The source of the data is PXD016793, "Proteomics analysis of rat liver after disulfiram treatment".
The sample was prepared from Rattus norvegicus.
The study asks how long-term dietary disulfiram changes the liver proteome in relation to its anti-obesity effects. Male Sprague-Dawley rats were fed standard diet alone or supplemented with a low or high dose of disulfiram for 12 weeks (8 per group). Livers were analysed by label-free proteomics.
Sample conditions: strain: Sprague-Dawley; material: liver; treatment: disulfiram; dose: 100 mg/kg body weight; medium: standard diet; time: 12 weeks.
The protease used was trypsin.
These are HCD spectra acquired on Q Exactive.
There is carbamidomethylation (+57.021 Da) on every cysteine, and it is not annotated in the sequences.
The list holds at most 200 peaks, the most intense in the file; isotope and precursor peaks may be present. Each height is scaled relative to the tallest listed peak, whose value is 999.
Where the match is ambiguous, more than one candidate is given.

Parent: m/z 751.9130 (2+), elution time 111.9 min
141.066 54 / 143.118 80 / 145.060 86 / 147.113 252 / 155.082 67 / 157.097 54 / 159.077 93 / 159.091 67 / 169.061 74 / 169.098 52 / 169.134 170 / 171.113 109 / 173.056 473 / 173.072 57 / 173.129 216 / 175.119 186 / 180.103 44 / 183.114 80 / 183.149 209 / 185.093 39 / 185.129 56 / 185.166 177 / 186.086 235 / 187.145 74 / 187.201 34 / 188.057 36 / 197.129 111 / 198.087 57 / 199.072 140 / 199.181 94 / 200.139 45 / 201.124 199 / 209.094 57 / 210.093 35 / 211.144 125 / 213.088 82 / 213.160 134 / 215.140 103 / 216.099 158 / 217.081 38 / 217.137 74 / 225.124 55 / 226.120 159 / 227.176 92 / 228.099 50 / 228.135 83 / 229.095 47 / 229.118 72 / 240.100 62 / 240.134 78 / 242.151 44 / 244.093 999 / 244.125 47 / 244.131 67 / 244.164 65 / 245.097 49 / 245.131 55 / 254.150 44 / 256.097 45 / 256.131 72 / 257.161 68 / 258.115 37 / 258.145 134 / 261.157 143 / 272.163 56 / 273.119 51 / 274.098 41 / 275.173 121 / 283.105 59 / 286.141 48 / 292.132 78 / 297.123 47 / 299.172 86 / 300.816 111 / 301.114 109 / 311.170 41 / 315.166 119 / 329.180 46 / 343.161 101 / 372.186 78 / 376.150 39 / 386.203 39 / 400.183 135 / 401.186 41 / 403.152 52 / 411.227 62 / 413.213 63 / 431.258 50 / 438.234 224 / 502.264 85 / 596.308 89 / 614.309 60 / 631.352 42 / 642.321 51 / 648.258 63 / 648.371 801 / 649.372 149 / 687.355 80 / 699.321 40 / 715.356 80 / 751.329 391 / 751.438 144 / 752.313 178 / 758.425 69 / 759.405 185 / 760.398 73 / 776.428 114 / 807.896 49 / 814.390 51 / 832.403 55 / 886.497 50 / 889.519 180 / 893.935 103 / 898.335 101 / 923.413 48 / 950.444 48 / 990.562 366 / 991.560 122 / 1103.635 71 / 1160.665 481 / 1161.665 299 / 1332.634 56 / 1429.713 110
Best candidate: DGAVGLTLQPLYQK - 0.99
PTMs: none
Molecular formula: C68H111N17O21
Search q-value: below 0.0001
From protein: Deoxyribonuclease-2-alpha (Dnase2, Q9QZK8)
Position in protein: 75-88
Taxon: Rattus norvegicus
Ions assigned:
  147.113 y1
  275.173 y2
  438.234 y3
  648.371 y5
  776.428 y6
  889.519 y7
  990.562 y8
  1103.635 y9
  1160.665 y10
  173.056 b2
  244.093 b3
  343.161 b4
  400.183 b5
  614.309 b7
  257.161 y2-18
  258.145 y2-17
  759.405 y6-17
  596.308 b7-18
  145.060 a2
  216.099 a3
  315.166 a4
  372.186 a5
  143.118 int AV-28
  157.097 int VG
  171.113 int AV
  183.149 int PL-28
  187.145 int LT-28
  197.129 int LT-18
  211.144 int PL
  215.140 int LT
  226.120 int QP
  228.135 int GAV
  242.151 int LQ
  254.150 int GLT-18
  272.163 int GLT
  292.132 int YQ
  502.264 int QPLY
  401.186 b5 M+1
  649.372 y5 M+1
  991.560 y8 M+1
  1161.665 y10 M+1